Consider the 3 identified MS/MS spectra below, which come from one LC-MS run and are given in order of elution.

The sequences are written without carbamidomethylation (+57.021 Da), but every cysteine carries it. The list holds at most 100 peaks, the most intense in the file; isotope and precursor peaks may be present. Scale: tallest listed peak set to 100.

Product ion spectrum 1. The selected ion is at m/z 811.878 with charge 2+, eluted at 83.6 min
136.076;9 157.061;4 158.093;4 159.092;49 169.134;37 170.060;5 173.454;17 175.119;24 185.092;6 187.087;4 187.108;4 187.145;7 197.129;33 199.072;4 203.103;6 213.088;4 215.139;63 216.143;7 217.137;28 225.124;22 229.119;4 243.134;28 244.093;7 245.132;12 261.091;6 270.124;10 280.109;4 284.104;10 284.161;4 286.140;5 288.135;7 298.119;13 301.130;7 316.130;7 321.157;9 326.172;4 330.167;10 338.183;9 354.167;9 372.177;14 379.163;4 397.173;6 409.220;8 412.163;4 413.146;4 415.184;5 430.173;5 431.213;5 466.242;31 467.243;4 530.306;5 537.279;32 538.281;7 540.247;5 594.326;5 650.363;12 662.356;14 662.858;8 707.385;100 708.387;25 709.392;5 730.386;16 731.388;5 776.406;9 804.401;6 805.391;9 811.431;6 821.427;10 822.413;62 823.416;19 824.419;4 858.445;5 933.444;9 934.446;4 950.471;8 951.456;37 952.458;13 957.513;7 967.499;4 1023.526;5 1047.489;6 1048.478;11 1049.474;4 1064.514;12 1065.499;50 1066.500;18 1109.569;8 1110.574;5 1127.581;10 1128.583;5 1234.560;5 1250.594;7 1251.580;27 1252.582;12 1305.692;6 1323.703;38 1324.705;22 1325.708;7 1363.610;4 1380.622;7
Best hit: ELEWNEN(+0.98)GLAGAYR (prob. 99%)
Ion assignments:
  175.119 y1
  338.183 y2
  409.220 y3
  466.242 y4
  537.279 y5
  650.363 y6
  707.385 y7
  822.413 y8
  951.456 y9
  1065.499 y10
  1251.580 y11
  1380.622 y12
  243.134 b2
  372.177 b3
  158.093 y1-NH3
  321.157 y2-NH3
  805.391 y8-NH3
  933.444 y9-H2O
  1047.489 y10-H2O
  1048.478 y10-NH3
  1234.560 y11-NH3
  225.124 b2-H2O
  354.167 b3-H2O
  540.247 b4-H2O
  215.139 a2
  244.093 int(NE)
  286.140 int(N(+0.98)GL)
  288.135 int(EW-CO)
  298.119 int(EW-H2O)
  301.130 int(WN)
  316.130 int(EW)
  412.163 int(EWN-H2O)
  415.184 int(EN(+0.98)GL)
  430.173 int(EWN)
  136.076 Y immonium
  159.092 W immonium
  216.143 a2 13C
  467.243 y4 13C
  538.281 y5 13C
  708.387 y7 13C
  709.392 y7 13C2
  823.416 y8 13C
  824.419 y8 13C2
  934.446 y9-H2O 13C
  952.458 y9 13C
  1049.474 y10-NH3 13C
  1066.500 y10 13C
  1252.582 y11 13C

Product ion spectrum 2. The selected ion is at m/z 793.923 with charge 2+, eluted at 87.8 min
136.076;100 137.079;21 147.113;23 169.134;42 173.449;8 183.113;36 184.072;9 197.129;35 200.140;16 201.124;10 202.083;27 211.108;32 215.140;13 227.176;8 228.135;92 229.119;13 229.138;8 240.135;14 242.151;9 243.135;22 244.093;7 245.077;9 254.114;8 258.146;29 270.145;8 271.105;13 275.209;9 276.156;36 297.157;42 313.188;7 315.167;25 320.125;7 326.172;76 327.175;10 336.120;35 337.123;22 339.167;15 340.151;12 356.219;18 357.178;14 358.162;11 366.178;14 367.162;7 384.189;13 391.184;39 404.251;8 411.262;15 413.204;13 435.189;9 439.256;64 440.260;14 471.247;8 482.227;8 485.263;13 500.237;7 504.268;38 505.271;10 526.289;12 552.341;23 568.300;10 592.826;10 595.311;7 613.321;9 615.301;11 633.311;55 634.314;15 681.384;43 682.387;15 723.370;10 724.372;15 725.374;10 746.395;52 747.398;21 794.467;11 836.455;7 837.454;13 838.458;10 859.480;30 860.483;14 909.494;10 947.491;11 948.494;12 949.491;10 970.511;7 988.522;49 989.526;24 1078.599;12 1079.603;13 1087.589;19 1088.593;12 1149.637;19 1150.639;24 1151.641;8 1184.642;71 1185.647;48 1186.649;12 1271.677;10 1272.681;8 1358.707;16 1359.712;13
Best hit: INSSPVEIIEIDEK selected as M+1 (prob. 99%)
Ion assignments:
  147.113 y1
  276.156 y2
  391.184 y3
  504.268 y4
  633.311 y5
  746.395 y6
  859.480 y7
  988.522 y8
  1087.589 y9
  1184.642 y10
  592.826 y10++
  1271.677 y11
  1358.707 y12
  228.135 b2
  315.167 b3
  258.146 y2-H2O
  615.301 y5-H2O
  970.511 y8-H2O
  211.108 b2-NH3
  297.157 b3-H2O
  384.189 b4-H2O
  482.227 b5-NH3
  200.140 a2
  326.172 int(PVE)
  340.151 int(EID-H2O)
  356.219 int(EII)
  358.162 int(EID)
  413.204 int(SPVE)
  439.256 int(PVEI)
  471.247 int(IEID)
  485.263 int(EIIE)
  552.341 int(PVEII)
  681.384 int(PVEIIE)
  229.138 b2 13C
  327.175 int(PVE) 13C
  440.260 int(PVEI) 13C
  505.271 y4 13C
  634.314 y5 13C
  682.387 int(PVEIIE) 13C
  747.398 y6 13C
  860.483 y7 13C
  989.526 y8 13C
  1088.593 y9 13C
  1185.647 y10 13C
  1186.649 y10 13C2
  1272.681 y11 13C
  1359.712 y12 13C

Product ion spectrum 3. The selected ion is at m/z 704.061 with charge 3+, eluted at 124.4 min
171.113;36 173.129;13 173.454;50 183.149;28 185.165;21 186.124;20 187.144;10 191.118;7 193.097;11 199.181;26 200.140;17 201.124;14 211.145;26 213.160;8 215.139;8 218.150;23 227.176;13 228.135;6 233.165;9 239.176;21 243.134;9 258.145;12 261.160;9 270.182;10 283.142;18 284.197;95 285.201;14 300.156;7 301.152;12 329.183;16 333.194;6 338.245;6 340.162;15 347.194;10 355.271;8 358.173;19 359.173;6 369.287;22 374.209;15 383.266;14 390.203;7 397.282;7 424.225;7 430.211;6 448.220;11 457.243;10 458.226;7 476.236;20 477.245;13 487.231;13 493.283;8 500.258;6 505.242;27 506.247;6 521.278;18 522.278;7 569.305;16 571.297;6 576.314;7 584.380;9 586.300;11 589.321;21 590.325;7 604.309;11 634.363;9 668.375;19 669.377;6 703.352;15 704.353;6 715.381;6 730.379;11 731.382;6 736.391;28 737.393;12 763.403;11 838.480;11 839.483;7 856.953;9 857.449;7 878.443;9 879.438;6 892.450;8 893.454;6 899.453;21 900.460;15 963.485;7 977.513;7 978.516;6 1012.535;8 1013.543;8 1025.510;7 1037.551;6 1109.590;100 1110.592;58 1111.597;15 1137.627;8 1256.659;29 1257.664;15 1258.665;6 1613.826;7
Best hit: IGLIVGN(+0.98)GKFPLYFIEEAK selected as M+1 (prob. 90%)
Ion assignments:
  218.150 y2
  347.194 y3
  476.236 y4
  589.321 y5
  736.391 y6
  899.453 y7
  1012.535 y8
  1109.590 y9
  1256.659 y10
  1613.826 y14
  856.953 y15++
  171.113 b2
  284.197 b3
  397.282 b4
  200.140 y2-H2O
  201.124 y2-NH3
  329.183 y3-H2O
  458.226 y4-H2O
  369.287 a4
  270.182 int(IVG)
  301.152 int(N(+0.98)GK)
  333.194 int(GKF)
  358.173 int(GN(+0.98)GK)
  374.209 int(PLY)
  383.266 int(GLIV)
  390.203 int(FIE)
  424.225 int(LYF)
  448.220 int(N(+0.98)GKF)
  521.278 int(FPLY)
  634.363 int(PLYFI)
  763.403 int(PLYFIE)
  285.201 b3 13C
  359.173 int(GN(+0.98)GK) 13C
  522.278 int(FPLY) 13C
  590.325 y5 13C
  737.393 y6 13C
  857.449 y15++ 13C
  900.460 y7 13C
  1013.543 y8 13C
  1110.592 y9 13C
  1111.597 y9 13C2
  1257.664 y10 13C
  1258.665 y10 13C2

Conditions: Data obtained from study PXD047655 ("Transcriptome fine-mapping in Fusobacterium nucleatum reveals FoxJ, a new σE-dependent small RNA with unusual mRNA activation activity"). The sample analysed here came from Fusobacterium nucleatum subsp. nucleatum ATCC 23726. The study maps transcript 5' and 3' ends in Fusobacterium nucleatum and characterises FoxJ, a sigma E-dependent small RNA. Proteomics compared cells overexpressing FoxJ from a plasmid with empty-plasmid controls, by analysis of an excised SDS gel band and by label-free total proteome analysis. Conditions of this sample: strain: ATCC 23726; material: cells; genome: NZ_CP028109.1. The enzyme used for digestion was trypsin. Fragmentation was carried out by HCD, with Orbitrap Fusion as the instrument.